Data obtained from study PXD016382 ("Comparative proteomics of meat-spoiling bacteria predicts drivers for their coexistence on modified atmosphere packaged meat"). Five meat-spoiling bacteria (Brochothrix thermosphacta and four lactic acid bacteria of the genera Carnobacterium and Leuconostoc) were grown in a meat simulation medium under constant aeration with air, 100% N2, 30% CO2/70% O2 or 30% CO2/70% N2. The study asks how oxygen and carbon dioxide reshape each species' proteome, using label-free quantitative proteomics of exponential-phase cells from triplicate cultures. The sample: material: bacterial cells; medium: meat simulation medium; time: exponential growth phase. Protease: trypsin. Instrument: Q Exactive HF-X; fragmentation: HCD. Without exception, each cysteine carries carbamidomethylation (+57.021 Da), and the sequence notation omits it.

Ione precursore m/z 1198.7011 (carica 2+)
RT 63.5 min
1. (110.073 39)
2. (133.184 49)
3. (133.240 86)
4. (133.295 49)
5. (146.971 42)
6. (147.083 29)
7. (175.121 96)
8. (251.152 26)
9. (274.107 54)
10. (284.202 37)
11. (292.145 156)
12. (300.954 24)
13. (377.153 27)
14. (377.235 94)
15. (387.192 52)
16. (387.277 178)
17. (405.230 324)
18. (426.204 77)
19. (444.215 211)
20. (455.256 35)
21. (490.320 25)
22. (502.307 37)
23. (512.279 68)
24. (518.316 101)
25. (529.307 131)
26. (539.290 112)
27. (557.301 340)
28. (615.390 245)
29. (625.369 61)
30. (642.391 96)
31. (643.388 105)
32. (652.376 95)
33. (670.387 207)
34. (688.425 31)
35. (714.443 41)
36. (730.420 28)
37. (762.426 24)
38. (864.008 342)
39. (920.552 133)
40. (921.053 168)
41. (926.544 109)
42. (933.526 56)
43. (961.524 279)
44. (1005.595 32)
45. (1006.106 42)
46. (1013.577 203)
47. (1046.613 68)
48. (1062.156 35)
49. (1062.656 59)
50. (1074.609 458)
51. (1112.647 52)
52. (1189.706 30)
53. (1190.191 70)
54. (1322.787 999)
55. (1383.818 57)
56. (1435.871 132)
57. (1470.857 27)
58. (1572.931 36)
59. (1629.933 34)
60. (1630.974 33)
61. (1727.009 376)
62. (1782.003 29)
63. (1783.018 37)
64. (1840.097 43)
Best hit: SGELGILPGHIPLVSPVDIDIVR - secure
Calculated monoisotopic mass: 2395.3475 Da
Error: +16.7 ppm
Share of listed intensity explained: 86%
Bond coverage: 16 of 22
Source protein: ATP synthase epsilon chain (atpC, A0A1D2LG01)
Protein's organism: Brochothrix thermosphacta
Neutral mass: 2395.388 Da
Peaks accounted for:
1. (110.073 39) H immonium
2. (133.184 49) ?
3. (133.240 86) ?
4. (133.295 49) ?
5. (146.971 42) ?
6. (147.083 29) ?
7. (175.121 96) y1
8. (251.152 26) int. HI
9. (274.107 54) b3
10. (284.202 37) int. LGI
11. (292.145 156) int. PGH
12. (300.954 24) ?
13. (377.153 27) ?
14. (377.235 94) ?
15. (387.192 52) b4
16. (387.277 178) y3
17. (405.230 324) int. LPGH
18. (426.204 77) b5-18
19. (444.215 211) b5
20. (455.256 35) ?
21. (490.320 25) ?
22. (502.307 37) y4
23. (512.279 68) ?
24. (518.316 101) ?
25. (529.307 131) a6
26. (539.290 112) b6-18
27. (557.301 340) b6
28. (615.390 245) y5
29. (625.369 61) ?
30. (642.391 96) a7
31. (643.388 105) ?
32. (652.376 95) b7-18
33. (670.387 207) b7
34. (688.425 31) ?
35. (714.443 41) ?
36. (730.420 28) y6
37. (762.426 24) ?
38. (864.008 342) y16^2+
39. (920.552 133) y17^2+
40. (921.053 168) y17^2+ isotope
41. (926.544 109) y8
42. (933.526 56) a10
43. (961.524 279) b10
44. (1005.595 32) ?
45. (1006.106 42) ?
46. (1013.577 203) y9
47. (1046.613 68) a11
48. (1062.156 35) y20^2+
49. (1062.656 59) y20^2+ isotope
50. (1074.609 458) b11
51. (1112.647 52) y10
52. (1189.706 30) ?
53. (1190.191 70) parent-17^2+
54. (1322.787 999) y12
55. (1383.818 57) b14
56. (1435.871 132) y13
57. (1470.857 27) b15
58. (1572.931 36) y14
59. (1629.933 34) ?
60. (1630.974 33) ?
61. (1727.009 376) y16
62. (1782.003 29) b18
63. (1783.018 37) b18 isotope
64. (1840.097 43) y17